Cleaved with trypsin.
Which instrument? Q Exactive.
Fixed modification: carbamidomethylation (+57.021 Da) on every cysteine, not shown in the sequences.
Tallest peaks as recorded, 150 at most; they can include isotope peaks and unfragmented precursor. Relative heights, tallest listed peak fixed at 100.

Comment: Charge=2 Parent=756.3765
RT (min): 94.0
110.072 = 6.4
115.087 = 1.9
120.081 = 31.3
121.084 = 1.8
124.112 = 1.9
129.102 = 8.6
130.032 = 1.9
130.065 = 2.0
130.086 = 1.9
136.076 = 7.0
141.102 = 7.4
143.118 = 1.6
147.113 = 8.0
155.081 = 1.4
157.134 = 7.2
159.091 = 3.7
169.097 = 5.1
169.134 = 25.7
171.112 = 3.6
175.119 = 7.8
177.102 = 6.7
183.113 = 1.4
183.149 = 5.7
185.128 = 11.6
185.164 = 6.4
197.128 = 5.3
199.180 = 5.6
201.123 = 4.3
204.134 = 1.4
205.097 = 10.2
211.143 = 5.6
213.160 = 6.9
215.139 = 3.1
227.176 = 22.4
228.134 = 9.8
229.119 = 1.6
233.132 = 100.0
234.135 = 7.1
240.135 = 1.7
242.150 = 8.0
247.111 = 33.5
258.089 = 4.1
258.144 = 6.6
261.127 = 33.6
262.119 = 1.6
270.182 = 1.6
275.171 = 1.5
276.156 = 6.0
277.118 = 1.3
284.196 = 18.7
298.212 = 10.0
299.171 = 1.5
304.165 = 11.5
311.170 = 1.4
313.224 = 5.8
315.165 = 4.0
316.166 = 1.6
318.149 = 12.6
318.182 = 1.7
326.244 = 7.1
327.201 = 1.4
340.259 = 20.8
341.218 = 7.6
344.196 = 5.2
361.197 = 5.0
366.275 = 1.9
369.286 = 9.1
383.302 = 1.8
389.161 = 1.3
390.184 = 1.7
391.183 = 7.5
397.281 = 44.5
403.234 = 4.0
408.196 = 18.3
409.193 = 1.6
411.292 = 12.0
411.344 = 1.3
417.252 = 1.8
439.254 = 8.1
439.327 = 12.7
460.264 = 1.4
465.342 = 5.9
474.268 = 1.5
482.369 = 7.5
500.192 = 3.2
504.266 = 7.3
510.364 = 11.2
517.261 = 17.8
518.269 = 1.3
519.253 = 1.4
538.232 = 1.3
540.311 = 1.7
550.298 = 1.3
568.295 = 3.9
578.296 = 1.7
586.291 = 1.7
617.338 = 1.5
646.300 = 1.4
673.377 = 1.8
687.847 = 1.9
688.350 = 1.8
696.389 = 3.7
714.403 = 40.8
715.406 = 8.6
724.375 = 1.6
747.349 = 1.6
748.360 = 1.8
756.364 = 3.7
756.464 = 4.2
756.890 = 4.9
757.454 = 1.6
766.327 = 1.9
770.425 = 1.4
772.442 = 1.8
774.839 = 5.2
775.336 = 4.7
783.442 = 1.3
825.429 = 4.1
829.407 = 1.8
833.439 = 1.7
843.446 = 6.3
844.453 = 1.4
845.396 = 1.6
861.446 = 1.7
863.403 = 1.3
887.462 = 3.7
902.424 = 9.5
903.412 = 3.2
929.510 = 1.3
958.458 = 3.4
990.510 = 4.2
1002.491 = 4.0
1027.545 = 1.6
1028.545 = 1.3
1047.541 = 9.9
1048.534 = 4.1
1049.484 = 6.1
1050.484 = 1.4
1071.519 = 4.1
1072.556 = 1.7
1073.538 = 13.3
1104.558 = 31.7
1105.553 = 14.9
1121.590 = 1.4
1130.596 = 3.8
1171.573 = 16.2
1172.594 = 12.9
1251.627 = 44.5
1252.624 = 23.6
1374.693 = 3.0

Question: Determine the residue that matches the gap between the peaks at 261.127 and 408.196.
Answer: The gap comes to 147.069. The residue that fits is phenylalanine (F), residue mass 147.068.

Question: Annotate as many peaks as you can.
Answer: 147.113: y1, 276.156: y2, 391.183: y3, 504.266: y4, 714.403: y6, 843.446: y7, 990.510: y8, 1047.541: y9, 1104.558: y10, 1251.627: y11, 261.127: b2, 408.196: b3, 129.102: y1-H2O, 130.086: y1-NH3, 258.144: y2-H2O, 696.389: y6-H2O, 825.429: y7-H2O, 197.128: b2-CH4SO, 344.196: b3-CH4SO, 390.184: b3-H2O, 1172.594: b11-CH4SO, 233.132: a2, 724.375: p-CH4SO++, 262.119: int FGG, 318.182: int IFG, 439.254: int PLLD, 568.295: int PLLDE, 120.081: immonium F, 121.084: immonium F isotope, 234.135: a2 isotope, 715.406: y6 isotope, 844.453: y7 isotope, 1105.553: y10 isotope, 1252.624: y11 isotope

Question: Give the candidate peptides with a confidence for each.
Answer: M(+15.99)IFGGFEPLLDEK 99%
Probably co-isolated: GFVVLGFPCNQFGAQEPGSEK/3 at m/z 756.70, with 205.097: b2, 304.165: b3, 403.234: b4, 517.261: y5, 646.300: y6, 845.396: y8, 902.424: y9, 1049.484: y10